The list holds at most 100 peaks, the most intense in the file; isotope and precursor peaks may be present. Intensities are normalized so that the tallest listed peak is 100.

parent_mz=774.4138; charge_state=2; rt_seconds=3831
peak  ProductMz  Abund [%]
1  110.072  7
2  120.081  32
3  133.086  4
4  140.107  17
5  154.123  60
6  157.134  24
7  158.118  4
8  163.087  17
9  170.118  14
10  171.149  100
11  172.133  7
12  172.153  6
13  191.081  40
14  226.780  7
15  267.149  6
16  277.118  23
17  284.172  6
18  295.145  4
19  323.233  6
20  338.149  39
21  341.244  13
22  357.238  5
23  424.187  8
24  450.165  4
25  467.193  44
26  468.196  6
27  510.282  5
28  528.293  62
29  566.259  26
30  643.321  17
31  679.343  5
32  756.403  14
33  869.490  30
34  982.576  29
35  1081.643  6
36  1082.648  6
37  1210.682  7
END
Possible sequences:
- (carb)-FFEVILIDPFHK, good
Mods: carbamylation on the N-terminus
Calculated monoisotopic mass: 1546.8184 Da
Mass error: -3.5 ppm
Intensity explained: 59%
Bonds covered: 9 of 11
Residues the ladder does not order: P9-F10, H11-K12
Fragment annotation:
- y4, 528.293
- b3, 467.193
- b1, 191.081
- b2, 338.149
- immonium F, 120.081
- y7, 869.490
- y8, 982.576
- b4, 566.259
- int. FE, 277.118
- a1, 163.087
- y5, 643.321
- y6, 756.403
- immonium H, 110.072
- y10, 1210.682
- b3 isotope, 468.196
- y2, 284.172
- y9, 1081.643
- y9 isotope, 1082.648
- b5, 679.343
- y4-H2O, 510.282

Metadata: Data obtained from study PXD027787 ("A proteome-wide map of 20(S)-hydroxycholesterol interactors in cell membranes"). Organism(s): Mus musculus. Conditions of this sample: strain: NIH3T3; material: cell lysate; extract: biotinylated 20(S)-hydroxycholesterol probe pulldown. Cleaved with trypsin. These are HCD spectra.